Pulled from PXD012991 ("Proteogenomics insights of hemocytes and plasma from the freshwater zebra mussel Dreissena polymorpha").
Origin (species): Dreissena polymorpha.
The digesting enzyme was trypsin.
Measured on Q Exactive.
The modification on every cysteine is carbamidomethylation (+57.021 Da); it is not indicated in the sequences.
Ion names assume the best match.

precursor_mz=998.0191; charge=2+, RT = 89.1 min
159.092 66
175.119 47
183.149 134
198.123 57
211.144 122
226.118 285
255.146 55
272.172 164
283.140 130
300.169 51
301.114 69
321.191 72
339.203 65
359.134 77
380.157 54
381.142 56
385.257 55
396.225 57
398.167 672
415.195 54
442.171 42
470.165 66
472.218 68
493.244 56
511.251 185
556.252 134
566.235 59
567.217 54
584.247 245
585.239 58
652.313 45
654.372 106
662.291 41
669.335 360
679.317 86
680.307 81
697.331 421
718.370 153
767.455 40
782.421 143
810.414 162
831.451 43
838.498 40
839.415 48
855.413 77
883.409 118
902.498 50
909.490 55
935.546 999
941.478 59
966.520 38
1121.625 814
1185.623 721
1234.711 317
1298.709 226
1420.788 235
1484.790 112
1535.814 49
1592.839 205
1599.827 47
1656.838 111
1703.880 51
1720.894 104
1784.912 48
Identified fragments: immonium W = 159.092; y1 = 175.119; a2 = 183.149; b2 = 211.144; y2-NH3 = 255.146; y2 = 272.172; PQG internal = 283.140; QGD internal = 301.114; b3-H2O = 321.191; b3 = 339.203; GDW internal = 359.134; y3 = 385.257; b4 = 396.225; PQGD internal = 398.167; DWI internal = 415.195; GDWI internal = 472.218; b5-H2O = 493.244; b5 = 511.251; PQGDW internal = 584.247; y5-CH4SO = 654.372; a6 = 669.335; b6-H2O = 679.317; b6-NH3 = 680.307; b6 = 697.331; y5 = 718.370; y6-CH4SO = 767.455; a7 = 782.421; b7 = 810.414; y6 = 831.451; y7-CH4SO = 838.498; y7 = 902.498; y8-CH4SO = 935.546; y15²⁺ = 941.478; y9-CH4SO = 1121.625; y9 = 1185.623; y10-CH4SO = 1234.711; y10 = 1298.709; y11-CH4SO = 1420.788; y11 = 1484.790; y12-CH4SO = 1535.814; y13-CH4SO = 1592.839; y12 = 1599.827; y13 = 1656.838; y14-CH4SO = 1720.894
Putative peptide: IPQGDWIWPAIWM[Oxidation]LPR (confidence 0.99)
Bond coverage: 13 of 15
From protein: GH16 domain-containing protein (DPMN_188878, A0A9D4DRI8)
Residues: 268-283
Taxon: Dreissena polymorpha
Measured neutral mass: 1994.024 Da
Residues the ladder does not order: W8-P9, W12-M13